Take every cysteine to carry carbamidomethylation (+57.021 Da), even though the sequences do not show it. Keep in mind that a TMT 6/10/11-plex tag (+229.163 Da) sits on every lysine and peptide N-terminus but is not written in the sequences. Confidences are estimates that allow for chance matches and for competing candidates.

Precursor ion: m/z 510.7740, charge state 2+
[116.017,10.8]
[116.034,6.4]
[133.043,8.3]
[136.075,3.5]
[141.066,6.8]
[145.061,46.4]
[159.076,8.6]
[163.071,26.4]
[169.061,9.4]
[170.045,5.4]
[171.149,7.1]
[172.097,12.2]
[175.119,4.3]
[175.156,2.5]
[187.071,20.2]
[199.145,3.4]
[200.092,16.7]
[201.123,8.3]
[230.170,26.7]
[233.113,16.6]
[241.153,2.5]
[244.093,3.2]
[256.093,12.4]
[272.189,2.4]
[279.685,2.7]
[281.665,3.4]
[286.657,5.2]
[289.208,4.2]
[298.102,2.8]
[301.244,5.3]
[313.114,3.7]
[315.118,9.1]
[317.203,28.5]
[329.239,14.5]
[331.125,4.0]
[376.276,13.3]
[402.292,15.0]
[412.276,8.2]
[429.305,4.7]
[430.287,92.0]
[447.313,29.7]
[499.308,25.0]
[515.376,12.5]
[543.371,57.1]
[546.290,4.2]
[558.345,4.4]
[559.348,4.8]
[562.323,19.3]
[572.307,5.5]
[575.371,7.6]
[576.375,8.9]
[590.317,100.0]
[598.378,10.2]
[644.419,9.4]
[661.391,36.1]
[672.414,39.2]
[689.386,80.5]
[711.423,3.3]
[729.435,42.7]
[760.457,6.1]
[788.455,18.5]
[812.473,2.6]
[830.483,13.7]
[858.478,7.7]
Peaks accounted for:
y2 163.071
b1 317.203
b2 430.287
b3 543.371
b4 672.414
b5 729.435
b6 858.478
y2-H2O 145.061
y4-H2O 331.125
b2-H2O 412.276
b5-H2O 711.423
a1 289.208
a2 402.292
a3 515.376
a4 644.419
a6 830.483
internal GEG 244.093
tag ion 230.170
Proposed peptides: {"SLLEGEGS": "very high"}
Theoretical neutral mass: 1019.5338 Da
Intensity explained: 42%
Backbone bonds with an ion: 6 of 7
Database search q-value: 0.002
From protein: Keratin, type I cytoskeletal 10 (KRT10, P13645)
Neutral mass: 1019.533 Da
Peptide ends: one end was not made by the enzyme

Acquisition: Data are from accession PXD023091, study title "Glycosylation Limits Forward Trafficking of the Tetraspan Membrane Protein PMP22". The sample material stems from Homo sapiens. Sample details: strain: HEK293; material: cell lysate; treatment: anti-myc co-immunoprecipitation (PMP22 bait); extract: anti-myc immunoprecipitate; method: TMT 6-plex, MudPIT LC-MS/MS. Peptides were generated by digestion with trypsin. Fragmentation was carried out by HCD.